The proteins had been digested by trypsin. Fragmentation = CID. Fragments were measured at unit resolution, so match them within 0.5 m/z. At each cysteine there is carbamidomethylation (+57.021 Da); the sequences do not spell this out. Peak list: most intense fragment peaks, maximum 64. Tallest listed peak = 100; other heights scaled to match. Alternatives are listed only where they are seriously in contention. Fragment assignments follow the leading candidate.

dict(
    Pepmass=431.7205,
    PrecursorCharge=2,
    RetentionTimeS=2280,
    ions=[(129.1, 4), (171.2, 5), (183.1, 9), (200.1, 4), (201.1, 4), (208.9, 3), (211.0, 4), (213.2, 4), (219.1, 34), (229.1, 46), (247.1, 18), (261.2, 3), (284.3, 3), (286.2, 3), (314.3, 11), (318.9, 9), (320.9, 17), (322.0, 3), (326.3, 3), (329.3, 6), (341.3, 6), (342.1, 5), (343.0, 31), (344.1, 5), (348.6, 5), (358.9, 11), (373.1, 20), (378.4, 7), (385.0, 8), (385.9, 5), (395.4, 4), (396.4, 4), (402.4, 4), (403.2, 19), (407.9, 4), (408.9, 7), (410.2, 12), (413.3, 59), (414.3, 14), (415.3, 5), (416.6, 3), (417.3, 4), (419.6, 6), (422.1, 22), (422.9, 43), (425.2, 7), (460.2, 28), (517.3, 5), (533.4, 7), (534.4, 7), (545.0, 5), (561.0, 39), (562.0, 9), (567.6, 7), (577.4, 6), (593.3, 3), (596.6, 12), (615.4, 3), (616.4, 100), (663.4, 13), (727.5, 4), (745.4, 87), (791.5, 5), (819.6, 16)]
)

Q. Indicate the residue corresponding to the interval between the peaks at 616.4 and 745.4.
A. The match is glutamate (E): gap 129.0, residue mass 129.0.

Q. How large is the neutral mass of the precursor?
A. Using (m/z − 1.00728) × 2, the mass is 861.426 Da.

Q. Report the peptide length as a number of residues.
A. Its length is 8 residues.

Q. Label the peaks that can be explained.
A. y2+ +EV 247.1, y4+ +GV 403.2, y6+ +EM 663.4, y7+ +K 791.5, b2+ +AK 200.1, b3+ +E 329.3, b4+ +M 460.2, b5+ +G 517.3, b6+ +V 616.4, b7+ +E 745.4, b2-NH3+ 183.1, precursor-H2O++ 422.9

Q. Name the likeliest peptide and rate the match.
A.
1. AKEMGVEV (prob. 99%)